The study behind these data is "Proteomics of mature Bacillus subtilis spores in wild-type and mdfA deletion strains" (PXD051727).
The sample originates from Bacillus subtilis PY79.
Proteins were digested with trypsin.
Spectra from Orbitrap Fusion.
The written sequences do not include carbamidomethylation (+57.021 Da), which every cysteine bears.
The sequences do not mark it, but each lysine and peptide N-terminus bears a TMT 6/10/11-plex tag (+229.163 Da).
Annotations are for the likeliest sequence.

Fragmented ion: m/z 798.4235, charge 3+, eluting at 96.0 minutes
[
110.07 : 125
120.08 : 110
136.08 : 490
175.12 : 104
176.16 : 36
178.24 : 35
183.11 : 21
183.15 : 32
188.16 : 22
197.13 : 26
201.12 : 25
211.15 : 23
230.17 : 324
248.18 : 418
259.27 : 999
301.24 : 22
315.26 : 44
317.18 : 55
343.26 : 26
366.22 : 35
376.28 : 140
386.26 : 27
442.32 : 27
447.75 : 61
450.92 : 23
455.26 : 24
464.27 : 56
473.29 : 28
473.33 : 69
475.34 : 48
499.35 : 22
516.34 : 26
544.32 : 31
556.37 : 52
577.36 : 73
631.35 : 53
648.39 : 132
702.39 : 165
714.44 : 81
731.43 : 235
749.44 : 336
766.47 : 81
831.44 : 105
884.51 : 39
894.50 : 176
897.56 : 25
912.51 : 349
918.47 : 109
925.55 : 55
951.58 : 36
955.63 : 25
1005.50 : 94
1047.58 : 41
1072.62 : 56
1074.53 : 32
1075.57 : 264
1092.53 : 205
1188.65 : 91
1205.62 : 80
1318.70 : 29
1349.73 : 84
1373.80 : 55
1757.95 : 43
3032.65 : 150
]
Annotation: 136.08 immonium Y, 175.12 y1, 183.11 int. LS-H2O, 201.12 int. LS, 230.17 whole tag, 464.27 b2, 473.29 y4, 544.32 y5, 577.36 b3, 631.35 y6, 648.39 b4, 702.39 y7, 731.43 b5-H2O, 749.44 b5, 831.44 y8, 884.51 a6, 894.50 b6-H2O, 912.51 b6, 918.47 y9, 1005.50 y10, 1074.53 y11-H2O, 1075.57 b7, 1092.53 y11, 1188.65 b8, 1205.62 y12, 1318.70 y13
Proposed peptides: {"YALATYYLLSSSEASANLAR": "99%"}
Mods: only the fixed ones; Formula: C105[13C]4H170N25[15N]O34; Calculated monoisotopic mass: 2392.2477 Da; Intensity explained: 53%; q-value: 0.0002; Organism: Bacillus subtilis; Observed mass: 2392.249 Da